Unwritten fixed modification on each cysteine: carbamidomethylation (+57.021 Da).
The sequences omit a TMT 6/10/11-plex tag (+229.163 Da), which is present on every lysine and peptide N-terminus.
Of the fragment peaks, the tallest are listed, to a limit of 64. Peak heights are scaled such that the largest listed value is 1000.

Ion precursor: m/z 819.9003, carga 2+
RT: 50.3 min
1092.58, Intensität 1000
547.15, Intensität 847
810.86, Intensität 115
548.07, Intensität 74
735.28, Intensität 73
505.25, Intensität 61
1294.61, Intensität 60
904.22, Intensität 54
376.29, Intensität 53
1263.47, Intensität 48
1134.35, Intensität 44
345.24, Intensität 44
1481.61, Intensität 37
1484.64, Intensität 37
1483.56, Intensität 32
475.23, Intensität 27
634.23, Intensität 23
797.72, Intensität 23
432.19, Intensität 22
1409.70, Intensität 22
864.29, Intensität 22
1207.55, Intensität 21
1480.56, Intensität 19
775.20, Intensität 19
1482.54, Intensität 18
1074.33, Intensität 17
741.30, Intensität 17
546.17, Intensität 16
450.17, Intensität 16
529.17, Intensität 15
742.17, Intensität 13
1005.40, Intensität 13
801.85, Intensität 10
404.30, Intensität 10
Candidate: DSDPMETEEK
Estimated probability: 99%
PTMs: only the fixed ones; Theoretical neutral mass: 1637.7860 Da; Error: +0.0 ppm; Bonds covered: 8 of 9; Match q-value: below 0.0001; Source protein: 26S proteasome non-ATPase regulatory subunit 1 (Psmd1, Q3TXS7); Protein's organism: Mus musculus; Measured neutral mass: 1637.786 Da
Peak assignments: b1 (345.24), y1 (376.29), b2 (432.19), y2 (505.25), b3-H2O (529.17), b3 (547.15), b3 isotope (548.07), y3 (634.23), y4 (735.28), b5 (775.20), precursor-H2O++ (810.86), y5 (864.29), b6 (904.22), b7 (1005.40), y7 (1092.58), b8 (1134.35), y8 (1207.55), b9 (1263.47), y9 (1294.61)

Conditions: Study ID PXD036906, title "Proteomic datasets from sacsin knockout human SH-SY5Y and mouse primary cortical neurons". Source organism: Mus musculus. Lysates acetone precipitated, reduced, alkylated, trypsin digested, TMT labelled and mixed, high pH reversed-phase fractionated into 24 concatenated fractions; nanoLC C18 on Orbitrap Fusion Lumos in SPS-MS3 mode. Peptides were produced with trypsin as the protease. Fragmented by CID. Expect fragment mass errors of up to 0.5 m/z.